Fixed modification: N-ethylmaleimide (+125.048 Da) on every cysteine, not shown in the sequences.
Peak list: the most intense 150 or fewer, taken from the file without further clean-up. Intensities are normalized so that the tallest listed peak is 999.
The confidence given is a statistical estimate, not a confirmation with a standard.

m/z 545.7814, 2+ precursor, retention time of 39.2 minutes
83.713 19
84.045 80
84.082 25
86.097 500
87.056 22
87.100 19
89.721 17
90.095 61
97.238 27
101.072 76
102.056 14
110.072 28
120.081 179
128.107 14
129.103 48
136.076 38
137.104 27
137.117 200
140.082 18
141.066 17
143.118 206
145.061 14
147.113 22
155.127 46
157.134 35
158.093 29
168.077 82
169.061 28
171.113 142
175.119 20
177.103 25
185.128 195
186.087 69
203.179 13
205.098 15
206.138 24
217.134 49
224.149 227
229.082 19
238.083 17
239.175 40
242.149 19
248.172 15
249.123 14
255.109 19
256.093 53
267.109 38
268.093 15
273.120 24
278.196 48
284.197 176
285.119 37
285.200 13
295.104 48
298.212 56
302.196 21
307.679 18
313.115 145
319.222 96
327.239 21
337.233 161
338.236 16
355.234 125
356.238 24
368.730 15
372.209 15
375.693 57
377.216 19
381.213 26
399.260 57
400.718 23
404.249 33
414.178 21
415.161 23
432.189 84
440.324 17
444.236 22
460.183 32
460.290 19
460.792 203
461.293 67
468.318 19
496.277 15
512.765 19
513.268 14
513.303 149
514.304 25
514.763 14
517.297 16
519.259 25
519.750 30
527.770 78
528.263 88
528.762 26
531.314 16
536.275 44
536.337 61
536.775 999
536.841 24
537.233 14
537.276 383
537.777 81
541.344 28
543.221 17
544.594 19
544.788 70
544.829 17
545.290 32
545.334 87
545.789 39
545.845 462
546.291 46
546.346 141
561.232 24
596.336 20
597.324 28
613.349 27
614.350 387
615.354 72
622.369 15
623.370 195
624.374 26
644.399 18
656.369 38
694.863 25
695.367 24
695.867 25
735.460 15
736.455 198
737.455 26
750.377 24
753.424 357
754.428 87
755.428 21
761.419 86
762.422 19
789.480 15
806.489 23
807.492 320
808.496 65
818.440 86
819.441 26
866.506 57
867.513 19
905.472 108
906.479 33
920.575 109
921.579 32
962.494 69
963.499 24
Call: QGSGFTNTIR[+10.0083]
How sure: 0.99
PTMs: a heavy SILAC label on R10
Elemental formula: C39[13C]6H73N11[15N]4O16
Calculated mass: 1089.5442 Da
Share of listed intensity explained: 42%
Bond coverage: 9 of 9
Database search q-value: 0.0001
From protein: Pyruvate kinase (Pyk, O62619)
Neutral mass: 1089.548 Da
Order not shown by the fragments: none
Fragment matches: 84.045 = immonium Q-NH3; 86.097 = immonium L/I; 87.056 = immonium N; 87.100 = immonium L/I iso1; 101.072 = a1; 120.081 = immonium F; 145.061 = GS internal; 158.093 = a2; 168.077 = b2-H2O; 169.061 = b2-NH3; 177.103 = GF-CO internal; 185.128 = y1; 186.087 = b2; 205.098 = GF internal; 249.123 = FT internal; 255.109 = b3-H2O; 256.093 = b3-NH3; 273.120 = b3; 298.212 = y2; 307.679 = y5 2+; 313.115 = b4-NH3; 372.209 = y6-H2O 2+; 381.213 = y6 2+; 399.260 = y3; 400.718 = y7-H2O 2+; 444.236 = y8-H2O 2+; 460.183 = b5-NH3; 496.277 = y4-NH3; 513.303 = y4; 514.304 = y4 iso1; 536.775 = precursor-H2O 2+; 537.276 = precursor-H2O 2+ iso1; 537.777 = precursor-H2O 2+ iso2; 561.232 = b6-NH3; 596.336 = y5-H2O; 597.324 = y5-NH3; 614.350 = y5; 615.354 = y5 iso1; 761.419 = y6; 762.422 = y6 iso1; 818.440 = y7; 819.441 = y7 iso1; 905.472 = y8; 906.479 = y8 iso1; 962.494 = y9; 963.499 = y9 iso1

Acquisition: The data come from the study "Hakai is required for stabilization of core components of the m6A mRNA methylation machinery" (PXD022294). Sample from Drosophila melanogaster. Digestion protease: trypsin. Instrument: Q Exactive Plus; fragmentation: HCD.